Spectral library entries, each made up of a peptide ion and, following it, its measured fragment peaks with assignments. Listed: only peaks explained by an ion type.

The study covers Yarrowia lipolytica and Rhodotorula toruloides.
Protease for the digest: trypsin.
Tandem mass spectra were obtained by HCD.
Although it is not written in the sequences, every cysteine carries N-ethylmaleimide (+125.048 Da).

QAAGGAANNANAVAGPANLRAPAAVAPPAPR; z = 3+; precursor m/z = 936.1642
172.1066 -> I=3 "y_3++"
182.0922 -> I=3 "b_2-H2O"
200.1016 -> I=5 "b_2"
254.1115 -> I=3 "b_3-NH3"
271.1395 -> I=8 "b_3"
328.1619 -> I=3 "b_4"
368.1553 -> I=9 "b_5-NH3"
439.1920 -> I=11 "b_6-NH3"
456.2164 -> I=3 "b_6"
587.3464 -> I=3 "y_12++"
700.9116 -> I=4 "y_14++"
784.9578 -> I=8 "y_16++"
809.3588 -> I=4 "b_10-NH3"
813.4646 -> I=36 "y_17++"
848.9828 -> I=51 "y_18++"
869.8046 -> I=4 "y_29+++"
898.5178 -> I=28 "y_19++"
930.1623 -> I=100 "parent-H2O+++"
934.0342 -> I=24 "y_20++"
946.5455 -> I=5 "y_10"
991.0579 -> I=37 "y_21++"
1026.5746 -> I=27 "y_22++"
1075.0789 -> I=6 "y_23-NH3++"
1083.5956 -> I=33 "y_23++"
1132.1150 -> I=5 "y_24-NH3++"
1140.6179 -> I=52 "y_24++"
1167.6243 -> I=5 "y_25-NH3++"
1176.1376 -> I=44 "y_25++"
1211.6548 -> I=14 "y_26++"
1240.1681 -> I=17 "y_27++"
1260.1584 -> I=3 "y_28-NH3++"
1268.6747 -> I=45 "y_28++"
1304.1979 -> I=36 "y_29++"
Confidence: very high, 99%

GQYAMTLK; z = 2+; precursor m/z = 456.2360
129.1015 -> I=6 "y_1-H2O"
130.0853 -> I=3 "y_1-NH3"
136.0750 -> I=7 "immonium Y"
147.1118 -> I=9 "y_1"
158.0915 -> I=2 "a_2"
169.0600 -> I=37 "b_2-NH3"
186.0866 -> I=47 "b_2"
207.1114 -> I=2 "internal YA-CO"
235.1071 -> I=5 "internal YA"
260.1965 -> I=8 "y_2"
286.1204 -> I=3 "internal AMT-H2O"
304.1307 -> I=9 "internal AMT"
332.1235 -> I=3 "b_3-NH3"
343.2357 -> I=2 "y_3-H2O"
349.1500 -> I=3 "b_3"
361.2442 -> I=16 "y_3"
366.1484 -> I=2 "internal YAM"
417.2158 -> I=2 "internal AMTL"
418.7198 -> I=6 "y_7-H2O++"
447.7225 -> I=5 "parent-NH3++"
467.1955 -> I=3 "internal YAMT"
492.2850 -> I=17 "y_4"
545.3102 -> I=2 "y_5-H2O"
563.3221 -> I=34 "y_5"
708.3759 -> I=5 "y_6-H2O"
726.3859 -> I=100 "y_6"
836.4355 -> I=2 "y_7-H2O"
837.4160 -> I=10 "y_7-NH3"
Confidence: very high, 99%